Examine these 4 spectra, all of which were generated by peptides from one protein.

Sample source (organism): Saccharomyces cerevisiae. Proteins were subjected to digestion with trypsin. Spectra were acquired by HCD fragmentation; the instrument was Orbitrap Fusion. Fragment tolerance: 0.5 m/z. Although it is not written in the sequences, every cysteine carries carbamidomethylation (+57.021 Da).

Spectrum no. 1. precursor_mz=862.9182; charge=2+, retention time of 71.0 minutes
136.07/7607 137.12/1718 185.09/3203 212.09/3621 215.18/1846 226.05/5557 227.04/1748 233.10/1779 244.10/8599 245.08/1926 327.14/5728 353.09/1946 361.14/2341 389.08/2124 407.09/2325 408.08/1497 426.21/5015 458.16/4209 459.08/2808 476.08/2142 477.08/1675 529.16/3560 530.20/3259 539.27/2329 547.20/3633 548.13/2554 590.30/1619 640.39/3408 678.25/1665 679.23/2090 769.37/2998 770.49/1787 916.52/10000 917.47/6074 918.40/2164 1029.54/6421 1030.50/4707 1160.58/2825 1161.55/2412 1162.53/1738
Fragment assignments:
mz,ion
212.09,y2 +GK(+8)
327.14,y3 +D
426.21,y4 +V
539.27,y5 +I
640.39,y6 +T
769.37,y7 +E
916.52,y8 +F
1029.54,y9 +I
1160.58,y10 +M
244.10,b2 +EN
407.09,b3 +Y
226.05,b2-H2O
389.08,b3-H2O
476.08,b4-H2O
547.20,b5-H2O
678.25,b6-H2O
679.23,b6-NH3
136.07,imm(Y)
770.49,y7 isotope
917.47,y8 isotope
1030.50,y9 isotope
1161.55,y10 isotope
Proposed sequence: ENYSAMIFETIVDGK(+8)
Confidence: 0.99
Competing matches: none in contention

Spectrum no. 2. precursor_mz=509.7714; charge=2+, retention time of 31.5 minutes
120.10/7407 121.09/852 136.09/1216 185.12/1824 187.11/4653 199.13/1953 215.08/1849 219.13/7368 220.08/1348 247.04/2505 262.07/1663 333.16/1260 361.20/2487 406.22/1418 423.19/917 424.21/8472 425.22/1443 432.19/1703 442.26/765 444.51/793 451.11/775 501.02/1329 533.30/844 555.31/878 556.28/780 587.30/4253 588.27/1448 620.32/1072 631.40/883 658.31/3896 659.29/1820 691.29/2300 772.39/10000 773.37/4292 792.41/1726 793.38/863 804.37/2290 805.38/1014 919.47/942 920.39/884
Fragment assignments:
mz,ion
185.12,y1 +R(+10)
424.21,y4 +PAA
587.30,y5 +Y
658.31,y6 +A
772.39,y7 +N
919.47,y8 +F
247.04,b2 +VF
361.20,b3 +N
432.19,b4 +A
406.22,y4-H2O
219.13,a2
333.16,a3
501.02,parent-H2O 2+
120.10,imm(F)
136.09,imm(Y)
425.22,y4 isotope
588.27,y5 isotope
659.29,y6 isotope
773.37,y7 isotope
Proposed sequence: VFNAYPAAR(+10)
Confidence: 0.99
Competing matches: none in contention

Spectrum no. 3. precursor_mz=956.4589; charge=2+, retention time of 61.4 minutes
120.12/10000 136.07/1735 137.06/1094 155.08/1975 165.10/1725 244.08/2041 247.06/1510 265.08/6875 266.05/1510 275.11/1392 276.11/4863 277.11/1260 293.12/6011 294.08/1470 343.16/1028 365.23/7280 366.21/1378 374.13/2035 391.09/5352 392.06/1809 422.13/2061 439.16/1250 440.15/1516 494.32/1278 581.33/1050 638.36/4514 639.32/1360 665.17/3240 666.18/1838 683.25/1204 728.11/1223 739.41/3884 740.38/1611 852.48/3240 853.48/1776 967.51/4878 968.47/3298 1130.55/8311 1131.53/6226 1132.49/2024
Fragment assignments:
mz,ion
155.08,y1 +K(+8)
365.23,y3 +PI
494.32,y4 +E
581.33,y5 +S
638.36,y6 +G
739.41,y7 +T
852.48,y8 +L
967.51,y9 +D
1130.55,y10 +Y
293.12,b2 +EY
440.15,b3 +F
683.25,b5 +QD
275.11,b2-H2O
422.13,b3-H2O
665.17,b5-H2O
265.08,a2
120.12,imm(F)
136.07,imm(Y)
366.21,y3 isotope
639.32,y6 isotope
740.38,y7 isotope
853.48,y8 isotope
968.47,y9 isotope
1131.53,y10 isotope
Proposed sequence: EYFQDVYDLTGSEPIK(+8)
Confidence: 0.99
Competing matches: none in contention

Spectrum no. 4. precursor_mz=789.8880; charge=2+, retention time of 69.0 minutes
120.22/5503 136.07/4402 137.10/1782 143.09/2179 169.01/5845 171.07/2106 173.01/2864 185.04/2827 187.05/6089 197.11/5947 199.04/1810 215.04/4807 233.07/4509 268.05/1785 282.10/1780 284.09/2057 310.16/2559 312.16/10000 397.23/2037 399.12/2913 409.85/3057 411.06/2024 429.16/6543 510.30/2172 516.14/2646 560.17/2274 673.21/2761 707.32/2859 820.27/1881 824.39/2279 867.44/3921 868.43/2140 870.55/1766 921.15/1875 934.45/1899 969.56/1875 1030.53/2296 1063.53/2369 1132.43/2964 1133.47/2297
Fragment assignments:
mz,ion
233.07,y2 +DV
429.16,y4 +PV
516.14,y5 +S
282.10,b3 +IPA
510.30,b5 +VE
673.21,b6 +Y
820.27,b7 +F
934.45,b9 +GG
1063.53,b10 +E
215.04,y2-H2O
1132.43,b11-H2O
120.22,imm(F)
136.07,imm(Y)
1133.47,b11-H2O isotope
Proposed sequence: IPAVEYFGGESPVDV
Confidence: 0.99
Competing matches: none in contention

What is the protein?
Fatty acid synthase subunit beta (FAS1, P07149).